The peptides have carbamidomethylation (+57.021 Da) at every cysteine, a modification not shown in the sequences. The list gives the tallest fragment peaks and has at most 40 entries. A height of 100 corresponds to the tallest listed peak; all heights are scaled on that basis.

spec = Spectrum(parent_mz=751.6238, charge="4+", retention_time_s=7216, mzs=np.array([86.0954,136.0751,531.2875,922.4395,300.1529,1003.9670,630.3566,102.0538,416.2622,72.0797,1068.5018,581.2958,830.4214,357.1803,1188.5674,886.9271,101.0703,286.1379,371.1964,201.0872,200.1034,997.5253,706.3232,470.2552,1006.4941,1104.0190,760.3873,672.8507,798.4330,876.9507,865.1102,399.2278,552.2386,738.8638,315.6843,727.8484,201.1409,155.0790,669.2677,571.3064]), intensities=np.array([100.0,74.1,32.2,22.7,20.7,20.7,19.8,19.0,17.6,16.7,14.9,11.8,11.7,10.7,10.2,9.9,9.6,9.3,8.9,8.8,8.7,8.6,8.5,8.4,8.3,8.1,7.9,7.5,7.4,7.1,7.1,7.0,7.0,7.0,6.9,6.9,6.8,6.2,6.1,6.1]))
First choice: IGDLATNLAQYAIDAEHDVYAEVDIQR (prob. 90%)
Modified residues: none | Formula: C131H203N35O46 | Calculated monoisotopic mass: 3002.4621 Da | Share of listed intensity explained: 76% | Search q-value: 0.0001 | Source protein: Phosphate-specific transport system accessory protein PhoU (phoU2, I3R763) | Residues: 94-120
Ion assignments:
86.0954 → Imm-L/I
136.0751 → Imm-Y
531.2875 → y4
922.4395 → y16^2
300.1529 → internal DLA
1003.9670 → y17^2
630.3566 → y5
102.0538 → Imm-E
416.2622 → y3
72.0797 → Imm-V
830.4214 → y7
886.9271 → y15^2
101.0703 → Imm-Q
286.1379 → b3
371.1964 → y6-H2O^2
201.0872 → internal AE
200.1034 → internal AQ
997.5253 → b10
470.2552 → b5
798.4330 → b8
399.2278 → b4
315.6843 → y5^2
571.3064 → b6

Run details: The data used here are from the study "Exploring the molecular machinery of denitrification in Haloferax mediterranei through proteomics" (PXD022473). Source organism: Haloferax mediterranei ATCC 33500. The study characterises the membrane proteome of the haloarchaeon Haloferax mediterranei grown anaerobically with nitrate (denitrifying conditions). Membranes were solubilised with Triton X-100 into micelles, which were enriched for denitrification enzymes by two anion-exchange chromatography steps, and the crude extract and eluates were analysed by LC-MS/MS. Experimental condition: strain: R-4 (ATCC 33500); material: membrane fraction (detergent micelles); genotype: wild type; treatment: anaerobic with 50 mM nitrate (denitrifying); time: 6 days anaerobic incubation; medium: 20% salt water with 0.5% yeast extract; extract: Triton X-100 solubilised membrane proteins; method: reversed-phase peptide LC, positive ESI QTOF, Auto MS/MS. Enzyme used for proteolysis: trypsin. Fragmentation was carried out by CID.